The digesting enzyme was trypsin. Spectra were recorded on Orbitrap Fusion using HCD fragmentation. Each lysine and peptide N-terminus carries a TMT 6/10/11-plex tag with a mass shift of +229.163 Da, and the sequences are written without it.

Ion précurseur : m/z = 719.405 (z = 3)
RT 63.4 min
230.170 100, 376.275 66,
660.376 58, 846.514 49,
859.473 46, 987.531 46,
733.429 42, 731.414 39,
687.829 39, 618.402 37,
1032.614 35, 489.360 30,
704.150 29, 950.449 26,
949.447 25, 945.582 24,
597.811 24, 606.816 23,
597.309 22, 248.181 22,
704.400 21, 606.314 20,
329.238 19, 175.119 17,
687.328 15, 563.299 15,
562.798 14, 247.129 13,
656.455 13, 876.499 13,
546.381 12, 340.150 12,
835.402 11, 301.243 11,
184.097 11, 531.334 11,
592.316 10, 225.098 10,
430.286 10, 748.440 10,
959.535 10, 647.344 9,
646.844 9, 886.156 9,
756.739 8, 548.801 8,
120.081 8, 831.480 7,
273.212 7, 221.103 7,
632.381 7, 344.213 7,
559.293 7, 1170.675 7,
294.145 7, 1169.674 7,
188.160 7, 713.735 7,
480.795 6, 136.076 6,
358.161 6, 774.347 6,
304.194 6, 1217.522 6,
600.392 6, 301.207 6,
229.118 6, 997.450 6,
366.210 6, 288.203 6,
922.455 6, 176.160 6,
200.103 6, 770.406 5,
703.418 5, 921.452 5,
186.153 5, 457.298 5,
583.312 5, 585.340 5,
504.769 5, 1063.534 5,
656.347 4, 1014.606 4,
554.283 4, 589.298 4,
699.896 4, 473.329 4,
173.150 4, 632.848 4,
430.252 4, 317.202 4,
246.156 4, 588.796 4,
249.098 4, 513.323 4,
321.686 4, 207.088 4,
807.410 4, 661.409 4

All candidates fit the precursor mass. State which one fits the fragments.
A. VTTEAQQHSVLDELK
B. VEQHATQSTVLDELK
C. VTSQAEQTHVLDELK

A: VTTEAQQHSVLDELK.

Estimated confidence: 0.99
Assigned peaks: 230.170 -> whole tag, 376.275 -> y(1), 660.376 -> b(4), 846.514 -> y(5), 859.473 -> b(6), 987.531 -> b(7), 733.429 -> y(4), 731.414 -> b(5), 618.402 -> y(3), 1032.614 -> y(7), 489.360 -> y(2), 945.582 -> y(6), 597.811 -> b(9)-H2O^2 13C, 606.816 -> b(9)^2 13C, 597.309 -> b(9)-H2O^2, 704.400 -> y(10)-H2O^2, 606.314 -> b(9)^2, 329.238 -> b(1), 563.299 -> b(8)^2 13C, 562.798 -> b(8)^2, 340.150 -> internal LDE-H2O, 301.243 -> a(1), 531.334 -> b(3), 225.098 -> internal HS, 430.286 -> b(2), 959.535 -> a(7), 647.344 -> b(10)-H2O^2 13C, 646.844 -> b(10)-H2O^2, 831.480 -> a(6), 632.381 -> a(4), 1170.675 -> y(8) 13C, 1169.674 -> y(8), 713.735 -> precursor-NH3^3, 358.161 -> internal LDE, 600.392 -> y(3)-H2O, 229.118 -> internal LD, 200.103 -> internal AQ, 703.418 -> a(5), 585.340 -> y(8)^2, 1014.606 -> y(7)-H2O, 554.283 -> b(8)-NH3^2, 513.323 -> b(3)-H2O, 207.088 -> internal HS-H2O